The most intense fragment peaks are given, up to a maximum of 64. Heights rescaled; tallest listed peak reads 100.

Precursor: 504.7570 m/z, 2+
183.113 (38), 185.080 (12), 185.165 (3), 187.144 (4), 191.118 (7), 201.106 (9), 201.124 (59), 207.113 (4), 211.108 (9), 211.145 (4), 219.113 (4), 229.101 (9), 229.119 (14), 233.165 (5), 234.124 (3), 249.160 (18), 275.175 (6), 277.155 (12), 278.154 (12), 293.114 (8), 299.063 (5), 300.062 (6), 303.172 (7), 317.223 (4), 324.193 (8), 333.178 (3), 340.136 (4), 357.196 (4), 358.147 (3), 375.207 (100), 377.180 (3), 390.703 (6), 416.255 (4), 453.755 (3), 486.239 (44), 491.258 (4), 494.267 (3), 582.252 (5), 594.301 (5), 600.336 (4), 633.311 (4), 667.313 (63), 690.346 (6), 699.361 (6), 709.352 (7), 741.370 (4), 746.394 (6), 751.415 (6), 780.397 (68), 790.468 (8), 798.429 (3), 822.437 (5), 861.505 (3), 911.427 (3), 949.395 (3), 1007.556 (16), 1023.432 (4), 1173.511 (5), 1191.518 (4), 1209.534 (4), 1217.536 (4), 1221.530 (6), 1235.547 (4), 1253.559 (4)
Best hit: EVLYEPMK
ID confidence: 95%
Other contenders: none
Intensity explained: 63%
Bond coverage: 4 of 7
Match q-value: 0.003
Protein: Peroxisomal membrane protein import receptor PEX19 (PEX19, Q07418)
Location: 223-230
Observed mass: 1007.499 Da
Assigned peaks: y3 375.207, y6 780.397, y5 667.313, a2 201.124, y4-H2O 486.239, internal LY-CO 249.160, b2 229.119, y2 278.154, internal LY 277.155, internal PM 229.101, internal PM-CO 201.106, b2-H2O 211.108, internal YE 293.114, b3-H2O 324.193, y6²⁺ 390.703, y3-H2O 357.196, internal EPM-H2O 340.136, internal EPM 358.147

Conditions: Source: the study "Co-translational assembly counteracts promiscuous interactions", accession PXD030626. The sample analysed here came from Saccharomyces cerevisiae. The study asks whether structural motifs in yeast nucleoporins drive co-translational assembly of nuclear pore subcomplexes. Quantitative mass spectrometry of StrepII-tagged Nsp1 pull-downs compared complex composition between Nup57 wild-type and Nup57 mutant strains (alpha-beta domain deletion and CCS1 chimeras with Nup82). Conditions of this sample: material: affinity pull-down eluate. Protein cleavage by trypsin. The spectra were recorded on Orbitrap Fusion Lumos. Charge deconvolution was applied to those fragments whose charge was readable.